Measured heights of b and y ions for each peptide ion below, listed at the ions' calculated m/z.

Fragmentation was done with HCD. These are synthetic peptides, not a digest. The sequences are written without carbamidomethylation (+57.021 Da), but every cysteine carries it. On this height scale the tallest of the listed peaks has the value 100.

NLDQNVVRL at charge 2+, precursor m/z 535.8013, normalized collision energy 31
132.102 [1%] y1 | 228.134 [26%] b2 | 288.203 [16%] y2 | 343.161 [6%] b3 | 364.724 [1%] y6^2+ | 387.271 [17%] y3 |
422.238 [1%] y7^2+ | 470.254 [1%] b8^2+ | 471.220 [1%] b4 | 478.780 [1%] y8^2+ | 486.340 [11%] y4 | 585.263 [1%] b5 |
600.383 [22%] y5 | 684.331 [2%] b6 | 728.441 [36%] y6 | 783.400 [1%] b7 | 843.468 [100%] y7 | 956.552 [2%] y8

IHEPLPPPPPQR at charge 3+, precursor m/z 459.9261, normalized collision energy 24
175.119 [2%] y1 | 251.150 [6%] b2 | 295.668 [1%] b5^2+ | 297.672 [14%] y5^2+ | 344.195 [40%] b6^2+ | 346.198 [21%] y6^2+ |
380.193 [15%] b3 | 392.721 [18%] b7^2+ | 394.724 [43%] y7^2+ | 400.230 [7%] y3 | 441.248 [3%] b8^2+ | 477.246 [9%] b4 |
497.283 [39%] y4 | 590.330 [100%] b5 | 594.336 [82%] y5 | 687.382 [9%] b6 | 691.389 [49%] y6 | 784.435 [1%] b7 |
788.441 [4%] y7

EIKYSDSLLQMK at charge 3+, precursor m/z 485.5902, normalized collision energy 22
136.075 [1%] Imm-Y | 147.113 [3%] y1 | 203.610 [1%] y3^2+ | 243.134 [1%] b2 | 260.152 [10%] y4^2+ | 278.153 [9%] y2 |
316.694 [8%] y5^2+ | 360.210 [5%] y6^2+ | 406.212 [18%] y3 | 412.195 [1%] b7^2+ | 417.723 [1%] y7^2+ | 461.239 [1%] y8^2+ |
468.737 [1%] b8^2+ | 519.296 [100%] y4 | 525.279 [1%] b9^2+ | 534.292 [1%] b4 | 589.309 [1%] b10^2+ | 606.818 [9%] y10^2+ |
621.324 [1%] b5 | 632.380 [18%] y5 | 663.360 [1%] y11^2+ | 736.351 [3%] b6 | 823.383 [6%] b7 | 834.439 [1%] y7 |
936.467 [2%] b8 | 1084.534 [1%] y9

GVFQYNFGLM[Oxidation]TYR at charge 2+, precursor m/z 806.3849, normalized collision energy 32
157.097 [15%] b2 | 175.119 [18%] y1 | 304.166 [30%] b3 | 338.182 [14%] y2 | 432.224 [11%] b4 | 439.230 [26%] y3 |
452.223 [2%] y7^2+ | 586.265 [25%] y4 | 595.287 [8%] b5 | 699.349 [14%] y5 | 756.371 [100%] y6 | 856.399 [2%] b7 |
903.439 [63%] y7 | 1017.482 [92%] y8 | 1180.546 [98%] y9 | 1308.604 [21%] y10 | 1455.673 [6%] y11

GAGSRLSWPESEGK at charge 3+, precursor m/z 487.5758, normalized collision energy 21
129.066 [11%] b2 | 147.113 [1%] y1 | 186.087 [1%] b3 | 204.134 [3%] y2 | 315.172 [2%] b7^2+ | 323.656 [70%] y6^2+ |
333.177 [1%] y3 | 408.212 [18%] b8^2+ | 416.695 [4%] y7^2+ | 420.209 [5%] y4 | 429.220 [1%] b5 | 456.738 [2%] b9^2+ |
521.259 [1%] b10^2+ | 542.305 [2%] b6 | 549.251 [8%] y5 | 564.775 [1%] b11^2+ | 594.804 [1%] y10^2+ | 629.337 [14%] b7 |
638.320 [5%] y11^2+ | 646.304 [69%] y6 | 666.831 [100%] y12^2+ | 815.416 [35%] b8 | 832.384 [3%] y7

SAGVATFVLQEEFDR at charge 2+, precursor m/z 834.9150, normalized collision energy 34
159.076 [29%] b2 | 175.119 [82%] y1 | 216.098 [100%] b3 | 290.146 [11%] y2 | 315.166 [32%] b4 | 386.203 [8%] b5 |
437.214 [19%] y3 | 566.257 [24%] y4 | 695.299 [25%] y5 | 823.358 [39%] y6 | 936.442 [90%] y7 | 1035.510 [69%] y8 |
1182.579 [73%] y9 | 1283.627 [79%] y10 | 1354.664 [90%] y11 | 1510.754 [8%] y13

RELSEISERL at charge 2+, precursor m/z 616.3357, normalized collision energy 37
132.102 [7%] y1 | 286.151 [14%] b2 | 288.203 [32%] y2 | 399.235 [8%] b3 | 408.217 [3%] b7^2+ | 417.246 [3%] y3 |
486.267 [12%] b4 | 504.278 [26%] y4 | 550.788 [42%] b9^2+ | 615.310 [100%] b5 | 617.362 [28%] y5 | 728.394 [38%] b6 |
746.404 [8%] y6 | 815.426 [31%] b7 | 833.436 [56%] y7 | 944.468 [53%] b8 | 946.520 [37%] y8 | 1075.563 [33%] y9

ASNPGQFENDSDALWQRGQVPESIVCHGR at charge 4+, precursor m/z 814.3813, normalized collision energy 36
159.076 [5%] b2 | 175.119 [18%] y1 | 185.103 [2%] y3^2+ | 232.140 [14%] y2 | 265.119 [7%] y4^2+ | 273.119 [7%] b3 |
314.653 [7%] y5^2+ | 352.175 [7%] y9^3+ | 369.199 [23%] y3 | 371.195 [4%] y6^2+ | 385.198 [2%] y10^3+ | 414.711 [7%] y7^2+ |
527.759 [29%] y9^2+ | 529.230 [54%] y4 | 555.252 [5%] b6 | 577.293 [3%] y10^2+ | 628.298 [61%] y5 | 741.382 [18%] y6 |
747.883 [10%] y13^2+ | 811.913 [14%] y14^2+ | 828.414 [56%] y7 | 904.952 [45%] y15^2+ | 957.457 [26%] y8 | 961.494 [21%] y16^2+ |
997.013 [35%] y17^2+ | 1008.462 [4%] b27^3+ | 1054.510 [100%] y9 | 1054.526 [100%] y18^2+ | 1098.042 [17%] y19^2+ | 1153.578 [7%] y10 |
1155.556 [11%] y20^2+ | 1212.577 [14%] y21^2+ | 1277.099 [10%] y22^2+ | 1338.658 [5%] y12 | 1350.633 [9%] y23^2+

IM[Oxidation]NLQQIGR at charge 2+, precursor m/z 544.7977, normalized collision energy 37
175.119 [13%] y1 | 232.140 [32%] y2 | 261.127 [32%] b2 | 301.174 [1%] y5^2+ | 345.224 [20%] y3 | 357.716 [1%] y6^2+ |
375.170 [30%] b3 | 473.283 [30%] y4 | 488.254 [5%] b4 | 488.256 [5%] y8^2+ | 601.342 [54%] y5 | 616.312 [1%] b5 |
714.426 [32%] y6 | 744.371 [1%] b6 | 828.469 [100%] y7 | 975.504 [7%] y8

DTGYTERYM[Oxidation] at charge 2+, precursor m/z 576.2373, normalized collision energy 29
166.053 [11%] y1 | 217.082 [33%] b2 | 274.103 [12%] b3 | 329.117 [10%] y2 | 358.158 [5%] y5^2+ | 437.167 [6%] b4 |
439.689 [6%] y6^2+ | 468.200 [3%] y7^2+ | 485.218 [12%] y3 | 518.724 [2%] y8^2+ | 538.214 [3%] b5 | 614.260 [30%] y4 |
715.308 [100%] y5 | 823.358 [5%] b7 | 878.371 [19%] y6 | 935.393 [61%] y7 | 986.421 [3%] b8